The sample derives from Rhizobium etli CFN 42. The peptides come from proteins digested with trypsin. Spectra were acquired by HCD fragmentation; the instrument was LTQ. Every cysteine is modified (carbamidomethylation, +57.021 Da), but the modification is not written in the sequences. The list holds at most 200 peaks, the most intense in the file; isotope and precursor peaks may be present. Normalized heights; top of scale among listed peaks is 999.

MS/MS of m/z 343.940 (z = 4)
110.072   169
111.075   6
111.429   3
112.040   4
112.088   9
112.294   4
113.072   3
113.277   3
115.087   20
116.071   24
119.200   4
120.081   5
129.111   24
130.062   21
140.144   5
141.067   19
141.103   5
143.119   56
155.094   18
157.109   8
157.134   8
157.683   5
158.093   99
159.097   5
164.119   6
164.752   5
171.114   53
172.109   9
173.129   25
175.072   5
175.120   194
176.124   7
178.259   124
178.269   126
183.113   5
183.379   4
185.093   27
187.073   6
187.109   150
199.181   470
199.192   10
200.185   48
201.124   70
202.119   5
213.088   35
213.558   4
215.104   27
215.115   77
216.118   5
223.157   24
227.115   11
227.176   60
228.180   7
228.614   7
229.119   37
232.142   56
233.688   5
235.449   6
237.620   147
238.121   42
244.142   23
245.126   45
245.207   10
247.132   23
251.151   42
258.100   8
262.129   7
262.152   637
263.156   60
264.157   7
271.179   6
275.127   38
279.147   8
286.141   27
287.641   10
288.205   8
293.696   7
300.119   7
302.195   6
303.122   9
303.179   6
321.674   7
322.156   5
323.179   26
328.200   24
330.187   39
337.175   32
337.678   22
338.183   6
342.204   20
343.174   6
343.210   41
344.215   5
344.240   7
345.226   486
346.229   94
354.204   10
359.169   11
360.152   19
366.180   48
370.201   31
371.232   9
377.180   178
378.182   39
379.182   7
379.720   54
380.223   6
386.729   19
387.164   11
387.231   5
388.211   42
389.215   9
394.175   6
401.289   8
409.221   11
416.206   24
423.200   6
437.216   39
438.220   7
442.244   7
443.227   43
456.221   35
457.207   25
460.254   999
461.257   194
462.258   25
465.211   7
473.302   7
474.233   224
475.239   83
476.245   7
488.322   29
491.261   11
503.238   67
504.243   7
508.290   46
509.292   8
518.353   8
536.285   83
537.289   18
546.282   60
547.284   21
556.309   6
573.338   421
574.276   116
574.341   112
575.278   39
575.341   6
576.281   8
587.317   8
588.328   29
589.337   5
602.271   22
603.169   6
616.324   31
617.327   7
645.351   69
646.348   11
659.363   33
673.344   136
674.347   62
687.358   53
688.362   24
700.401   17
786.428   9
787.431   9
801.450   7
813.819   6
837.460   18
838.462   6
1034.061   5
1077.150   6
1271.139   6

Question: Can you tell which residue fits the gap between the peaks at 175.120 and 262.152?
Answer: Taking the difference yields 87.032, in agreement with serine (S), residue mass 87.032.

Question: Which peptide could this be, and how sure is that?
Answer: VADIHHLLPDSR - 0.99

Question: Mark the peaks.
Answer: 110.072: H immonium, 111.075: H immonium isotope, 112.088: R-NH3 immonium, 143.119: a2, 157.109: y1-H2O, 158.093: y1-NH3, 159.097: y1-NH3 isotope, 171.114: b2, 175.120: y1, 176.124: y1 isotope, 228.614: y4-H2O++, 237.620: y4++, 238.121: y4++ isotope, 244.142: y2-H2O, 245.126: y2-NH3, 262.152: y2, 263.156: y2 isotope, 264.157: y2 2nd isotope, 286.141: b3, 300.119: int(PDS), 337.175: b6++, 337.678: b6++ isotope, 359.169: y3-H2O, 360.152: y3-NH3, 366.180: int(DIH), 377.180: y3, 378.182: y3 isotope, 379.182: y3 2nd isotope, 388.211: int(IHH), 389.215: int(IHH) isotope, 437.216: int(ADIH), 438.220: int(ADIH) isotope, 456.221: y4-H2O, 457.207: y4-NH3, 474.233: y4, 475.239: y4 isotope, 476.245: y4 2nd isotope, 503.238: int(DIHH), 504.243: int(DIHH) isotope, 508.290: a5, 509.292: a5 isotope, 536.285: b5, 537.289: b5 isotope, 587.317: y5, 645.351: a6, 646.348: a6 isotope, 673.344: b6, 674.347: b6 isotope, 700.401: y6, 786.428: b7, 787.431: b7 isotope, 837.460: y7, 838.462: y7 isotope

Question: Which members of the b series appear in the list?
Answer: b2, b3, b5, b6 and b7.

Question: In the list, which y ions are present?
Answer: y1, y2, y3, y4, y5, y6 and y7.

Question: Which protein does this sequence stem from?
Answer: prephenate dehydratase (pheA, Q2KDY0), residues 64 to 75.